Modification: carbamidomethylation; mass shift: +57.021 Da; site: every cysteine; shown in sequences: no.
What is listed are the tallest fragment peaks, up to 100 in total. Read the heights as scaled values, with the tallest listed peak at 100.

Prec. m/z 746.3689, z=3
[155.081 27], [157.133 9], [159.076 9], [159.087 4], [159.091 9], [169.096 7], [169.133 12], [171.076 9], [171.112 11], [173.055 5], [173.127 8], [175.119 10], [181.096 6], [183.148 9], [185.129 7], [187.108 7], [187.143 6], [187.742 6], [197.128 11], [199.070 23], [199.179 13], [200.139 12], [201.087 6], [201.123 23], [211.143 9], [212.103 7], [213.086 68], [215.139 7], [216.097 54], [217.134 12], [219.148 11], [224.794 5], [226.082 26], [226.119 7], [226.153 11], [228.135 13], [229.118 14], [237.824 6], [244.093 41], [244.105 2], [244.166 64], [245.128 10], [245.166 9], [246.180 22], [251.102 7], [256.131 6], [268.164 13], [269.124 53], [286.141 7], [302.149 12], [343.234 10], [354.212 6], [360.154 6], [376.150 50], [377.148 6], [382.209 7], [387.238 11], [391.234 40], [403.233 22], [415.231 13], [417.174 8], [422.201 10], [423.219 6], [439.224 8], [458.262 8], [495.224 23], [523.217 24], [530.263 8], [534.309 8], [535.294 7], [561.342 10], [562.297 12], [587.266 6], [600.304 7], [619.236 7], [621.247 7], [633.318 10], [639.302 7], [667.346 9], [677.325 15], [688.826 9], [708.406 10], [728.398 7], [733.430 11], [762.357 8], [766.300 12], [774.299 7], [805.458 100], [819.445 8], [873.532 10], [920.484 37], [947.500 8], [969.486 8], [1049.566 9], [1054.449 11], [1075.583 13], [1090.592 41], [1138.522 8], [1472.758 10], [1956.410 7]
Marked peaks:
y2	244.17
y3	391.23
y5	561.34
y6	708.41
y7	805.46
y7^2	403.23
y8	920.48
y10	1090.59
b2	244.09
b5	619.24
b6	766.30
y2-H2O	226.15
b2-H2O	226.08
a2	216.10
internal PGN	269.12
internal GID	286.14
internal FPG	302.15
internal DPF	360.15
internal PDY	376.15
internal PGNL	382.21
internal PFGL	415.23
internal DPFG	417.17
internal PDYF	523.22
ID: NEPDYFPGNLGIDPFGLFPK
Certainty: 0.99
Modified residues: none
Calculated mass: 2236.0841 Da
Share of listed intensity explained: 45%
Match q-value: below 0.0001
Protein: Protein fucoxanthin chlorophyll a/c protein (Lhcr6, B7G4U8)
Taxon: Phaeodactylum tricornutum
Observed mass: 2236.085 Da

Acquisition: Species sampled: Phaeodactylum tricornutum. Sample details: material: cells. Digest: trypsin. Note that the instrument was Q Exactive Plus.